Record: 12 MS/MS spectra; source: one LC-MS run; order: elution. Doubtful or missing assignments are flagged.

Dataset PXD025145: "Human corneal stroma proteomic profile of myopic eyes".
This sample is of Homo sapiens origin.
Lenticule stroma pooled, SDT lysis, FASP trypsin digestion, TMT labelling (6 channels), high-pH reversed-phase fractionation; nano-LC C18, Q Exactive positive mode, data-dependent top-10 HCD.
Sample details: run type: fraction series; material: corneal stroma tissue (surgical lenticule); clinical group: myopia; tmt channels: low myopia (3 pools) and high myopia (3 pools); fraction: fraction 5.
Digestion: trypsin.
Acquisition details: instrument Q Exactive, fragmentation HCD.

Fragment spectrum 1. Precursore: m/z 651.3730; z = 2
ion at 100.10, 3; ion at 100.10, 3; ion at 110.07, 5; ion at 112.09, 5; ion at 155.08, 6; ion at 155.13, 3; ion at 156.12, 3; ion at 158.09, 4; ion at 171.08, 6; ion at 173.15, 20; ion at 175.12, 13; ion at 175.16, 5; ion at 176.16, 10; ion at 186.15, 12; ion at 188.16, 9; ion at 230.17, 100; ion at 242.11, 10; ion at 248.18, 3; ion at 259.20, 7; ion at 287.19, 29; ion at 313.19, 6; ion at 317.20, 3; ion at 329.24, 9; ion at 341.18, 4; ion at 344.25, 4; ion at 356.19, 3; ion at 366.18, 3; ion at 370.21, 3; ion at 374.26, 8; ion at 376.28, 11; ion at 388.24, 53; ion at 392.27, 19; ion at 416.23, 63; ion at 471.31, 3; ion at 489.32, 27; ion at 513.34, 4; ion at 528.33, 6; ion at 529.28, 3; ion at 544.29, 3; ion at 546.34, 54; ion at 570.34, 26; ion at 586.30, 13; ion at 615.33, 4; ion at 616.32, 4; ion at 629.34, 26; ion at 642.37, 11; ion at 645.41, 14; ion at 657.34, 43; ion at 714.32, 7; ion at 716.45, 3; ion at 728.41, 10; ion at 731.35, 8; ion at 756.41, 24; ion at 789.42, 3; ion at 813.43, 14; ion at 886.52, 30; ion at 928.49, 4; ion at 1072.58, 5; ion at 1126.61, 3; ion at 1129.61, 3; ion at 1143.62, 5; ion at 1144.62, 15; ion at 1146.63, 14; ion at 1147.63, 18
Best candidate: (tmt)-GEP(ox)GAVGP(ox)K(tmt) (highly likely, 90%)
Formula: C51[13C]8H98N12[15N]2O18; Calculated monoisotopic mass: 1300.7393 Da; Precursor error: -6.0 ppm; Species: Homo sapiens
Marked peaks:
376.28	y1
489.32	y2
546.34	y3
645.41	y4
716.45	y5
886.52	y7
287.19	b1
416.23	b2
529.28	b3
586.30	b4
657.34	b5
756.41	b6
813.43	b7
471.31	y2-H2O
528.33	y3-H2O
259.20	a1
388.24	a2
629.34	a5
728.41	a6
642.37	parent-H2O(2+)
171.08	P(ox)G internal
242.11	P(ox)GA internal
341.18	P(ox)GAV internal
230.17	tag ion

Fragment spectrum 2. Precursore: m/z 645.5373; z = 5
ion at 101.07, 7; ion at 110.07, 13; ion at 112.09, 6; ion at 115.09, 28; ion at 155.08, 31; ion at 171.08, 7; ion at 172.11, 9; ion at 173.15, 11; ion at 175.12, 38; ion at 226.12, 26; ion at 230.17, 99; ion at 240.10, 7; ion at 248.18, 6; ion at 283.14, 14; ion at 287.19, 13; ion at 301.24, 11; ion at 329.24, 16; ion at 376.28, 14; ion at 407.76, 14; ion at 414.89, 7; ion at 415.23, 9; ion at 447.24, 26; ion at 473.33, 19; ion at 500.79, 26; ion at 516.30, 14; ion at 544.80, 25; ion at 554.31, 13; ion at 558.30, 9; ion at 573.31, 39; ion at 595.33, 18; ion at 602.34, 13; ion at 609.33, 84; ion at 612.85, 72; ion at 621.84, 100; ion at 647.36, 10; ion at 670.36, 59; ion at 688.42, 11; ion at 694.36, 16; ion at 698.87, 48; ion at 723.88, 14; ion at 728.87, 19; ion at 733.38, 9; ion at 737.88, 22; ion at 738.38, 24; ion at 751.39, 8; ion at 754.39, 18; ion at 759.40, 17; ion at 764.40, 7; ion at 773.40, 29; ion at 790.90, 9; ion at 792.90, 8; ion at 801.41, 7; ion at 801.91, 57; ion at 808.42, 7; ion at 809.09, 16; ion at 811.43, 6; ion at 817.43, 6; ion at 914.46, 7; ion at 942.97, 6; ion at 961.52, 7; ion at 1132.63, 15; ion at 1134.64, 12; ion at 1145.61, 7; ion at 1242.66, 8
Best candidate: (tmt)-GESGNK(tmt)GEP(ox)GSAGPQGPPGPSGEEGK(tmt)R (more likely than not, 75%)
Marked peaks:
175.12	y1
1145.61	y9
573.31	y9(2+)
1242.66	y10
621.84	y10(2+)
414.89	y10(3+)
670.36	y11(2+)
447.24	y11(3+)
698.87	y12(2+)
811.43	y14(2+)
287.19	b1
516.30	b6(2+)
544.80	b7(2+)
609.33	b8(2+)
694.36	b10(2+)
737.88	b11(2+)
773.40	b12(2+)
801.91	b13(2+)
914.46	b15(2+)
942.97	b16(2+)
754.39	y13-NH3(2+)
728.87	b11-H2O(2+)
764.40	b12-H2O(2+)
792.90	b13-H2O(2+)
155.08	GP internal
171.08	P(ox)G internal
226.12	PQ internal
283.14	GPQ internal
101.07	imm Q
112.09	imm R-NH3
230.17	tag ion
415.23	y10(3+) 13C
738.38	b11(2+) 13C

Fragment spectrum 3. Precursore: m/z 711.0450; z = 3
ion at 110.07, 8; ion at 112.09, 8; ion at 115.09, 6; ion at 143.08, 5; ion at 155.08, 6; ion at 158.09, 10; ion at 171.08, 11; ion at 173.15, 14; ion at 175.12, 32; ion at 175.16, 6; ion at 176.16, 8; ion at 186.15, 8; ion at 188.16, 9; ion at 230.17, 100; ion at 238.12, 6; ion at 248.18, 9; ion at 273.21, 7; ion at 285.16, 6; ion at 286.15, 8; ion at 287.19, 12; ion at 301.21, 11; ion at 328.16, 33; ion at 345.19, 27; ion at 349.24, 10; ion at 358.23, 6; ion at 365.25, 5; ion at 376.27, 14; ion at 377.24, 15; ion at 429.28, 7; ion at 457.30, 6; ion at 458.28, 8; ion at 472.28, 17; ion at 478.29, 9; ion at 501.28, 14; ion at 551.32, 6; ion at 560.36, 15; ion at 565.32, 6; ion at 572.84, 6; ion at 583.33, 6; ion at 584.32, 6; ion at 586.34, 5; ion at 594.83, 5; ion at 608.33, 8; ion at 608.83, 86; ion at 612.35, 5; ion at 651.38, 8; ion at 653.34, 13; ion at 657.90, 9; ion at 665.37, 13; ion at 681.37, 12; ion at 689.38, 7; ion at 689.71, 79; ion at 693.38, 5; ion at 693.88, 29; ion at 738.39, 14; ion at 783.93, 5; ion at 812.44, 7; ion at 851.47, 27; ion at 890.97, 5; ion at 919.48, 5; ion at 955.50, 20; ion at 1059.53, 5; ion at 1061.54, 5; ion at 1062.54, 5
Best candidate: (tmt)-GP(ox)K(tmt)GETGDLGPM(ox)GVP(ox)GR (about even, 60%); alternatively (tmt)-GP(ox)K(tmt)GETGDLGP(ox)MGVP(ox)GR (less likely, 10%)
The fragments leave the site open.
Marked peaks (best match):
175.12	y1
345.19	y3
501.28	y5
287.19	b1
472.28	b5(2+)
551.32	b7(2+)
608.83	b8(2+)
665.37	b9(2+)
693.88	b10(2+)
158.09	y1-NH3
328.16	y3-NH3
584.32	y6-CH4SO
681.37	y7-CH4SO
738.39	y8-CH4SO
851.47	y9-CH4SO
689.71	parent-CH4SO(3+)
112.09	imm R-NH3
230.17	tag ion

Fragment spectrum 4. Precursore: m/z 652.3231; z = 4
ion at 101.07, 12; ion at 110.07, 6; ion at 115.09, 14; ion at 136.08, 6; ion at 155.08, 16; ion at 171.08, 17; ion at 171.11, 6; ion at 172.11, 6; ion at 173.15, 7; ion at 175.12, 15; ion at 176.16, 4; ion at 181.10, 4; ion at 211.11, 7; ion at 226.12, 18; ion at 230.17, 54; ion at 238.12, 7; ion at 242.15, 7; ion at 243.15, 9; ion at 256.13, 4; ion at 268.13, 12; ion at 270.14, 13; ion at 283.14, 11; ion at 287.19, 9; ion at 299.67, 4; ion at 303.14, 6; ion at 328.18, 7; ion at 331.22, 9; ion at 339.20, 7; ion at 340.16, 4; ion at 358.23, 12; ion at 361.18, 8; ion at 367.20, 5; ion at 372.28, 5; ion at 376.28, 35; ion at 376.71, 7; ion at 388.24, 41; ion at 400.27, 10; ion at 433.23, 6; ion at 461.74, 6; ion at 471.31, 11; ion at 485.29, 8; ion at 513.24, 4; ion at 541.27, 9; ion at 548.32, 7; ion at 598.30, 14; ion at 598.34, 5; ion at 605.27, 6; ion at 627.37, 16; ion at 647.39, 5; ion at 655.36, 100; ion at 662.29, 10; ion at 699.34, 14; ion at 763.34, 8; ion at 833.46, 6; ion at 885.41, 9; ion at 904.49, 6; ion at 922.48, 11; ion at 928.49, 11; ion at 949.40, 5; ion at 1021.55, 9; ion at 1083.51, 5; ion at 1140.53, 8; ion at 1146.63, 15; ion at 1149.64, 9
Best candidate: (tmt)-TGPP(ox)GPP(ox)GVVGPQGPTGETGPM(ox)GER (about even, 60%); alternatively (tmt)-TGPP(ox)GPP(ox)GVVGPQGPTGETGP(ox)MGER (less likely, 15%)
The fragments leave the site open.
Marked peaks (best match):
175.12	y1
361.18	y3
181.10	y3(2+)
605.27	y5
303.14	y5(2+)
662.29	y6
763.34	y7
949.40	y9
331.22	b1
388.24	b2
485.29	b3
598.34	b4
655.36	b5
922.48	b8
1021.55	b9
541.27	y5-CH4SO
598.30	y6-CH4SO
699.34	y7-CH4SO
885.41	y9-CH4SO
1083.51	y11-CH4SO
1140.53	y12-CH4SO
627.37	a5
238.12	GPT-H2O internal
256.13	GPT internal
268.13	GPP(ox) internal
270.14	P(ox)GV internal
283.14	GPQ internal
340.16	GPQG internal
367.20	PP(ox)GV internal
101.07	imm Q
230.17	tag ion

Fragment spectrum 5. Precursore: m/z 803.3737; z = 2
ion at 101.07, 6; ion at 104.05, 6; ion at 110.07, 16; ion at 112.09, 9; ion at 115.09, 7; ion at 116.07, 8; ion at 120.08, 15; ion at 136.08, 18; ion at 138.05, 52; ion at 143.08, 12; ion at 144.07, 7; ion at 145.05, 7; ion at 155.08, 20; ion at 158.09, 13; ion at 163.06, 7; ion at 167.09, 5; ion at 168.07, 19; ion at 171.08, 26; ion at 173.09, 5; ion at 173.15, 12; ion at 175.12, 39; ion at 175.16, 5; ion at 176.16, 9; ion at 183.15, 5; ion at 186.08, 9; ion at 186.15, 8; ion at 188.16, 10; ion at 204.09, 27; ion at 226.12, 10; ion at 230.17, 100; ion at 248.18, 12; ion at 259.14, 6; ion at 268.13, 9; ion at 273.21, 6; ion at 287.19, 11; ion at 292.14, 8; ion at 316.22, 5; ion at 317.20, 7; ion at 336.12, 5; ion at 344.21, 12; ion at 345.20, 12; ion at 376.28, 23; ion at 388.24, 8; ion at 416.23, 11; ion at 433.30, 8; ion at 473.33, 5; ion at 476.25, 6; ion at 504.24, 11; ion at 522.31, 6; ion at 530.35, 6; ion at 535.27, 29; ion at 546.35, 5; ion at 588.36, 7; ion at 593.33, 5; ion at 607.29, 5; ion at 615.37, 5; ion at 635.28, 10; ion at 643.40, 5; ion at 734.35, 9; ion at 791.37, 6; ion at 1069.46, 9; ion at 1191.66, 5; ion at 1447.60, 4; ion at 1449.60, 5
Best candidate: (tmt)-NC(cam)MVGYDMGATR picked at isotope +2 (highly likely, 90%)
Formula: C62[13C]4H107N18[15N]O21S3; Calculated monoisotopic mass: 1602.7156 Da; Species: Homo sapiens
Marked peaks:
175.12	y1
535.27	y5
344.21	b1
504.24	b2
635.28	b3
734.35	b4
791.37	b5
1069.46	b7
158.09	y1-NH3
259.14	y2-NH3
316.22	a1
476.25	a2
607.29	a3
336.12	GYD internal
104.05	imm M
112.09	imm R-NH3
136.08	imm Y
230.17	tag ion

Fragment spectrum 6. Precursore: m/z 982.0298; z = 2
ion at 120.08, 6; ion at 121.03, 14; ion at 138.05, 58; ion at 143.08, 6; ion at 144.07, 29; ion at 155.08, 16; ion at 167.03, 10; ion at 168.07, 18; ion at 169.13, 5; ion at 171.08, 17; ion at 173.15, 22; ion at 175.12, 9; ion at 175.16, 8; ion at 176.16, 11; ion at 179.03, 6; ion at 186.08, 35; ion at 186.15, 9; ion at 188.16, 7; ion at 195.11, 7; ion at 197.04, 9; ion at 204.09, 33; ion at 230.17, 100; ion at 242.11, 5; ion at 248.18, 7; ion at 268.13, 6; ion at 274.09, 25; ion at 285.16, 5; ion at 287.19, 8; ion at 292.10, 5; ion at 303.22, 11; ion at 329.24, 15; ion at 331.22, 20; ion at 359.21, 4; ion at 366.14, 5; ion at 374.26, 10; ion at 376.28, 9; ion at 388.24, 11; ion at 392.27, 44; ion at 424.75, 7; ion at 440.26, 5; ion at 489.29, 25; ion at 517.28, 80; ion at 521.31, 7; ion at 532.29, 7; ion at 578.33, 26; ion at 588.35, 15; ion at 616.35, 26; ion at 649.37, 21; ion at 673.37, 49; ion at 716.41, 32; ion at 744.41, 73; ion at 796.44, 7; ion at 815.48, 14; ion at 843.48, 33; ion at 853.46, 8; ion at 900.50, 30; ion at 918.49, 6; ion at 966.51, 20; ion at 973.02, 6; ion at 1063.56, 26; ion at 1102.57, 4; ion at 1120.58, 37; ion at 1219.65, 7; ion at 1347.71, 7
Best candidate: no reliable match

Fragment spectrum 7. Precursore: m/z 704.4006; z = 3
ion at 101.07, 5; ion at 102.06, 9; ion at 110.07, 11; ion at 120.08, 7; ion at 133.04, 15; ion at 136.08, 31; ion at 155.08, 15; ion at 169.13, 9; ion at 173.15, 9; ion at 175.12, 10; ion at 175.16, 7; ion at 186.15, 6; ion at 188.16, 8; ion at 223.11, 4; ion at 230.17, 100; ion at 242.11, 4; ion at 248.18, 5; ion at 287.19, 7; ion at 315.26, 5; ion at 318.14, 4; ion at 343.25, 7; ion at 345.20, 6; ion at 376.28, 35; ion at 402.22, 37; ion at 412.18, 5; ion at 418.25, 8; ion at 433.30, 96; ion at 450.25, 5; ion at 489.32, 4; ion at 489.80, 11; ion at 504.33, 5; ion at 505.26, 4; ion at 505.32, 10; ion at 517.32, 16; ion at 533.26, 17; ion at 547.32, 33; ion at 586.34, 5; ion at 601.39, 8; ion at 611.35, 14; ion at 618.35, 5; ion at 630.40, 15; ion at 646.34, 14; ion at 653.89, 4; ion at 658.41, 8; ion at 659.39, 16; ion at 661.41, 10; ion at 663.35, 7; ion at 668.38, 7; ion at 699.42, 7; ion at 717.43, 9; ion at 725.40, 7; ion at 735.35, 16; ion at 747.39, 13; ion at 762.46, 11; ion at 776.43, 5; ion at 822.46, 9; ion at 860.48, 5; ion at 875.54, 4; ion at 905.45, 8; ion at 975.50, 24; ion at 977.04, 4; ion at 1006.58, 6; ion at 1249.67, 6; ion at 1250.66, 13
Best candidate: (tmt)-LYK(tmt)DDQLLDDGK(tmt) picked at isotope +1 (about even, 45%); alternatively (tmt)-LYK(tmt)DDQ(deam)LLDDGK(tmt) (less likely, 30%)
Deamidation and a 13C precursor both add about 1 Da.
Marked peaks (best match):
376.28	y1
433.30	y2
663.35	y4
776.43	y5
343.25	b1
489.80	b4(2+)
547.32	b5(2+)
611.35	b6(2+)
315.26	a1
101.07	imm Q
136.08	imm Y
230.17	tag ion

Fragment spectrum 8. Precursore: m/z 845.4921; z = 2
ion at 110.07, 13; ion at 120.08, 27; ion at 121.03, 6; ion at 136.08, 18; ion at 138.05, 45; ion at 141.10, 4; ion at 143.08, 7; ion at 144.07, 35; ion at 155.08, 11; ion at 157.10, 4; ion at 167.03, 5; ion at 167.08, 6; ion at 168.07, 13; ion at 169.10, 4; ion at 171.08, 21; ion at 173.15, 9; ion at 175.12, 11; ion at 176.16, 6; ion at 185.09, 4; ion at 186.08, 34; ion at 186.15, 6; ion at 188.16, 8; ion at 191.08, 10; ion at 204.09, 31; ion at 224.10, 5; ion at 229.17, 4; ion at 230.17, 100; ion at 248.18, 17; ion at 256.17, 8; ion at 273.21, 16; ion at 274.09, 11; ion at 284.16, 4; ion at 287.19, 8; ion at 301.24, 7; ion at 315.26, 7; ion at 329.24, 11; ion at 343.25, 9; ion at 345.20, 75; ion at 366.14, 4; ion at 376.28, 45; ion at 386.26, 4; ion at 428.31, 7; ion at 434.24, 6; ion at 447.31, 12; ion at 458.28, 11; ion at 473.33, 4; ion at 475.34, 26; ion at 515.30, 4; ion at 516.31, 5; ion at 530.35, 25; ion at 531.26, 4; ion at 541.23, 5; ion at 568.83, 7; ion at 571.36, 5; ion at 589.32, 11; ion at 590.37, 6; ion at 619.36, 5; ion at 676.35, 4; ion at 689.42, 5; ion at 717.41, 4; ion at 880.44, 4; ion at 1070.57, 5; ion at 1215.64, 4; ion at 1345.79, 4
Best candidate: (tmt)-N(deam)ILTSNNIDVK(tmt) (almost certain, 99%)
Formula: C68[13C]8H130N16[15N]2O24; Calculated monoisotopic mass: 1688.9714 Da; Precursor error: -1.1 ppm; Species: Homo sapiens
Marked peaks:
376.28	y1
475.34	y2
590.37	y3
1345.79	y10
345.20	b1
458.28	b2
571.36	b3
1215.64	b9
230.17	tag ion

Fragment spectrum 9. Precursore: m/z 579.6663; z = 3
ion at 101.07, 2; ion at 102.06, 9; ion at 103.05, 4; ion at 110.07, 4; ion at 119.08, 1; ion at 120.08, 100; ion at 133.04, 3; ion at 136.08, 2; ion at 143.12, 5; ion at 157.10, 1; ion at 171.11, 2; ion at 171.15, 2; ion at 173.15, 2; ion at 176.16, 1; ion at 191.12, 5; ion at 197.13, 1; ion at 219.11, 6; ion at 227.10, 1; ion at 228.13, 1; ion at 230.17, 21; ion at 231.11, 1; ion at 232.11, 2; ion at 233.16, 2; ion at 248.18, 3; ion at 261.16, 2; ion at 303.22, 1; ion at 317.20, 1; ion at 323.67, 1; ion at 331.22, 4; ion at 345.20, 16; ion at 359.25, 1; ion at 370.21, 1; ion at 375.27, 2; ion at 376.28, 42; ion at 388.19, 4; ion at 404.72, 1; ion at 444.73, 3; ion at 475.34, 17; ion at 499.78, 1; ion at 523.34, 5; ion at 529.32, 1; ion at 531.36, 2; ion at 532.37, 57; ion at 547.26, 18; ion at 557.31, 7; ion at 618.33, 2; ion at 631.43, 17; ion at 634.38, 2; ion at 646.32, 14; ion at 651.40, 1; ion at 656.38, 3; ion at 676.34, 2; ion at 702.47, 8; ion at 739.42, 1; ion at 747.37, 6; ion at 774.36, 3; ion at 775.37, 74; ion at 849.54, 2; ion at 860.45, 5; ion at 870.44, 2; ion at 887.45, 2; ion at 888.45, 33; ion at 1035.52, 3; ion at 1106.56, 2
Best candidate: (tmt)-N(deam)SDVEIFAVGVK(tmt) (almost certain, 99%)
Formula: C73[13C]8H131N15[15N]2O24; Calculated monoisotopic mass: 1735.9762 Da; Precursor error: +0.5 ppm; Species: Homo sapiens
Marked peaks:
376.28	y1
475.34	y2
532.37	y3
631.43	y4
702.47	y5
849.54	y6
345.20	b1
547.26	b3
646.32	b4
775.37	b5
888.45	b6
1035.52	b7
1106.56	b8
359.25	y1-NH3
870.44	b6-H2O
317.20	a1
618.33	a4
747.37	a5
860.45	a6
143.12	AV-CO internal
157.10	VG internal
171.11	AV internal
191.12	FA-CO internal
219.11	FA internal
228.13	AVG internal
233.16	IF-CO internal
261.16	IF internal
102.06	imm E
120.08	imm F
230.17	tag ion

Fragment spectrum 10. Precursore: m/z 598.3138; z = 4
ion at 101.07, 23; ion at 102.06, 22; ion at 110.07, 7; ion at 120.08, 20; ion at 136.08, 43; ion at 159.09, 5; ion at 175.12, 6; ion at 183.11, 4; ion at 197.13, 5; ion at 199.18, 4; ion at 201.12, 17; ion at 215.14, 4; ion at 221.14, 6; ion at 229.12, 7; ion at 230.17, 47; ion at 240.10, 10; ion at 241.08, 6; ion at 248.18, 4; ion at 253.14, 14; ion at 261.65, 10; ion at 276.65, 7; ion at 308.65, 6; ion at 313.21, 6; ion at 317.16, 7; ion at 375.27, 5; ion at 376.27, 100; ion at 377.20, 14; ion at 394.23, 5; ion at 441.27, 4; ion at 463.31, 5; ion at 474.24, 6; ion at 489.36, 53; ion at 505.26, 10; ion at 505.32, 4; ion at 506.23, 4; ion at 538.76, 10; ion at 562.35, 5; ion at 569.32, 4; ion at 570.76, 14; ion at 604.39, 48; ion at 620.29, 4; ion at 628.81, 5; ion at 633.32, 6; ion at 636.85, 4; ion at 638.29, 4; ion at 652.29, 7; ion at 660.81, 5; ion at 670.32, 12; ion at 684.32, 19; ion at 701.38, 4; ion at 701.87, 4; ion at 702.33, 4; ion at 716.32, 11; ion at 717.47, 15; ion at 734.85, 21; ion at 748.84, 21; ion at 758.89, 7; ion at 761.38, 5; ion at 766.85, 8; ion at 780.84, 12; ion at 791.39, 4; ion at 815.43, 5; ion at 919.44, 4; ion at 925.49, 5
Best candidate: (tmt)-M(ox)QQQLDEYQELLDIK(tmt) plus a sodium ion in place of a proton (+21.982 Da), site not determined (highly likely, 90%)
Species: Homo sapiens
Marked peaks:
376.27	y1
489.36	y2
604.39	y3
717.47	y4
701.38	y9(2+)
758.89	y10(2+)
815.43	y11(2+)
377.20	b1
505.26	b2
633.32	b3
761.38	b4
441.27	b2-CH4SO
569.32	b3-CH4SO
925.49	b6-CH4SO
101.07	imm Q
102.06	imm E
136.08	imm Y
230.17	tag ion
701.87	y9(2+) 13C

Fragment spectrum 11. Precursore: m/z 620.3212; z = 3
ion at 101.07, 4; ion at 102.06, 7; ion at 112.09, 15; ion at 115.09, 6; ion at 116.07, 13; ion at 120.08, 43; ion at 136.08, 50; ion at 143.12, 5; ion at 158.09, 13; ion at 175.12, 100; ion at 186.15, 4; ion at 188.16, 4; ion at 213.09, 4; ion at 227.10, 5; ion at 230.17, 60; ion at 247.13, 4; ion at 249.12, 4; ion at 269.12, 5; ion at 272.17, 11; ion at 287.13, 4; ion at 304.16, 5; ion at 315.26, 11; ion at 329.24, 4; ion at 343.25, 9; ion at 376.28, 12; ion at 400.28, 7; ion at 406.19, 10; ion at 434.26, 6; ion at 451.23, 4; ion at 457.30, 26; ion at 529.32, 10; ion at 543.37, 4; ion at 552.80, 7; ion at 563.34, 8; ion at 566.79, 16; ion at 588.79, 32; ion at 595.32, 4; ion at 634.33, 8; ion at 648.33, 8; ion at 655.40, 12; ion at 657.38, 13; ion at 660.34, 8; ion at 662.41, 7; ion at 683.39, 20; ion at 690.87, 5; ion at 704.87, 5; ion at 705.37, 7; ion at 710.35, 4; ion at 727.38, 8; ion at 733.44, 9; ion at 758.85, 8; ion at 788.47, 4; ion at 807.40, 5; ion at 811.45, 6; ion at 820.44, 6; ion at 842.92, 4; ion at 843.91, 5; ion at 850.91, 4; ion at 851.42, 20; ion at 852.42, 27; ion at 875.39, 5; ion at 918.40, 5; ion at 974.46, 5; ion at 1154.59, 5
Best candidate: (tmt)-LGGPEAGLGEYLFER and a sodium ion in place of a proton (+21.982 Da), position not fixed by the fragments (highly likely, 90%)
Species: Homo sapiens
Marked peaks:
175.12	y1
304.16	y2
451.23	y3
727.38	y5
588.79	y10(2+)
758.85	y14(2+)
343.25	b1
400.28	b2
457.30	b3
683.39	b5
811.45	b7
158.09	y1-NH3
287.13	y2-NH3
710.35	y5-NH3
918.40	y7-NH3
315.26	a1
655.40	a5
227.10	PE internal
102.06	imm E
112.09	imm R-NH3
120.08	imm F
136.08	imm Y
230.17	tag ion

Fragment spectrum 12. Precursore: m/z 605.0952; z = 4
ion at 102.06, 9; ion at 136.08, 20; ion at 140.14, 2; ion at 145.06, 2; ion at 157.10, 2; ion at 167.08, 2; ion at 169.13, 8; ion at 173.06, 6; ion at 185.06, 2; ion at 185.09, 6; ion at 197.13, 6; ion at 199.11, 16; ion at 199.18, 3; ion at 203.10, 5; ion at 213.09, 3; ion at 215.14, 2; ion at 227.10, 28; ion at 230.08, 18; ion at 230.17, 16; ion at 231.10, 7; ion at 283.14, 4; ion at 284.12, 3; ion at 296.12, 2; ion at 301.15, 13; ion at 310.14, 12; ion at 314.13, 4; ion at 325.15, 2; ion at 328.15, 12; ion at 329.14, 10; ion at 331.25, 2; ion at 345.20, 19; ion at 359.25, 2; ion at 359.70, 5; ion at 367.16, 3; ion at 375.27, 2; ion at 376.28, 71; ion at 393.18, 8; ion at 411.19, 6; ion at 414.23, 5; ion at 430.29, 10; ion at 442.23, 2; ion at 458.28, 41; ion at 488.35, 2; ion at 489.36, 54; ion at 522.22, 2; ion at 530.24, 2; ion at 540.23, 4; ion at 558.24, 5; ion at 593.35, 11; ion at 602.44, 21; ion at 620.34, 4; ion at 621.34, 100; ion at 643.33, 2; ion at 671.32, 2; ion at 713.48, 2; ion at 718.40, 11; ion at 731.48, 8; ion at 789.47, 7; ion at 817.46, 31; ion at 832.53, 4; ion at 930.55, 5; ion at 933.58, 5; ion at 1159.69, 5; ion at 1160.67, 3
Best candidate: (tmt)-DLYPVIN(deam)GGVPETTELLK(tmt) (highly likely, 90%)
Formula: C105[13C]8H183N21[15N]2O34; Calculated monoisotopic mass: 2416.3507 Da; Precursor error: +0.4 ppm; Species: Homo sapiens
Marked peaks:
376.28	y1
489.36	y2
602.44	y3
731.48	y4
832.53	y5
933.58	y6
345.20	b1
458.28	b2
621.34	b3
718.40	b4
817.46	b5
930.55	b6
359.25	y1-NH3
713.48	y4-H2O
430.29	a2
593.35	a3
789.47	a5
145.06	N(deam)G-CO internal
157.10	GV internal
169.13	PV-CO internal
173.06	N(deam)G internal
185.09	TT-H2O internal
197.13	PV internal
199.11	PE-CO internal
203.10	TT internal
213.09	ET-H2O internal
227.10	PE internal
230.08	N(deam)GG internal
231.10	ET internal
310.14	PET-H2O internal
328.15	PET internal
329.14	N(deam)GGV internal
558.24	PETTE internal
671.32	PETTEL internal
102.06	imm E
136.08	imm Y
230.17	tag ion